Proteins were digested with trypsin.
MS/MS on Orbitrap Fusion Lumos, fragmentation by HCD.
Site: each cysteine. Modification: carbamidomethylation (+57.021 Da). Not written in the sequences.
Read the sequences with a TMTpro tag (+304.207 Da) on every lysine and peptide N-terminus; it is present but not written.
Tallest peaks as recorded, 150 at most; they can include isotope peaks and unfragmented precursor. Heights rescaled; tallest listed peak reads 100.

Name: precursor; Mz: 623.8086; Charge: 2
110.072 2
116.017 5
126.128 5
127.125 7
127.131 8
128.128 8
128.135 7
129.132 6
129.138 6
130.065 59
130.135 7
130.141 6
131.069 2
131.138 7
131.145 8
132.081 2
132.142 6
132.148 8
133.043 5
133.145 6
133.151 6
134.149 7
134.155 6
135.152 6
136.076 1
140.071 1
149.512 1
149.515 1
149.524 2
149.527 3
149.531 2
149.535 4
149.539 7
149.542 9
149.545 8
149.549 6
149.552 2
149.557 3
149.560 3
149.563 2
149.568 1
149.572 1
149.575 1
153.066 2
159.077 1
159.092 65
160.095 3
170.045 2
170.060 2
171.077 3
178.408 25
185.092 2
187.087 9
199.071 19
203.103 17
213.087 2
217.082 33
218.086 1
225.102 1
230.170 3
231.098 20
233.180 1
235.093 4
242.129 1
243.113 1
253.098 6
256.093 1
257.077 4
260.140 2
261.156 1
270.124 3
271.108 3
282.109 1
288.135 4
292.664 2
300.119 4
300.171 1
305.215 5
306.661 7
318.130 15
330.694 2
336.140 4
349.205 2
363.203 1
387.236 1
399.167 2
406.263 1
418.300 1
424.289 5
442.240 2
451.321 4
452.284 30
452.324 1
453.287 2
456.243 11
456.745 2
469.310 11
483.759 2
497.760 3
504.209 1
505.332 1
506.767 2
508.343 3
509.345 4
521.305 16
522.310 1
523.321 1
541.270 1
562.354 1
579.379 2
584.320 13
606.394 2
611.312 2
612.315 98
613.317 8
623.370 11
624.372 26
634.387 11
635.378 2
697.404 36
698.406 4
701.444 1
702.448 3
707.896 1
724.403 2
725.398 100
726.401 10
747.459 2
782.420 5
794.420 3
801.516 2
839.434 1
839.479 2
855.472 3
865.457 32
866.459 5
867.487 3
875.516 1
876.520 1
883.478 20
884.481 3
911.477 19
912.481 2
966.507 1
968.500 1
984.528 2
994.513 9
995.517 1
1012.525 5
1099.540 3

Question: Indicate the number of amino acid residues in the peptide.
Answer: It has 7 residues.

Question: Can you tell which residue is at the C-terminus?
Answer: Serine [S].

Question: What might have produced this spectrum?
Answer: FCIWTES [high]

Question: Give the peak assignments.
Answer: 725.398 b3, 612.315 b2, 159.092 immonium W, 697.404 a3, 217.082 y2-H2O, 452.284 b1, 231.098 int(TE), 883.478 a4, 911.477 b4, 203.103 int(TE-CO), 318.130 y3-H2O, 584.320 a2, 726.401 b3 13C, 994.513 b5-H2O, 131.145 reporter ion, 132.148 reporter ion, 128.128 reporter ion, 127.131 reporter ion, 613.317 b2 13C, 134.149 reporter ion, 130.135 reporter ion, 127.125 reporter ion, 131.138 reporter ion, 128.135 reporter ion, 130.141 reporter ion, 132.142 reporter ion, 129.132 reporter ion, 133.145 reporter ion, 129.138 reporter ion, 135.152 reporter ion, 133.151 reporter ion, 134.155 reporter ion, 126.128 reporter ion, 1012.525 b5, 305.215 cleaved tag, 424.289 a1, 133.043 immonium C(cam), 288.135 int(WT), 336.140 y3, 235.093 y2, 698.406 a3 13C, 270.124 int(WT-H2O), 884.481 a4 13C, 160.095 immonium W 13C, 213.087 int(TE-H2O), 912.481 b4 13C, 260.140 int(WT-CO), 984.528 a5, 453.287 b1 13C, 504.209 y4-H2O, 995.517 b5-H2O 13C, 218.086 y2-H2O 13C, 300.171 int(IW)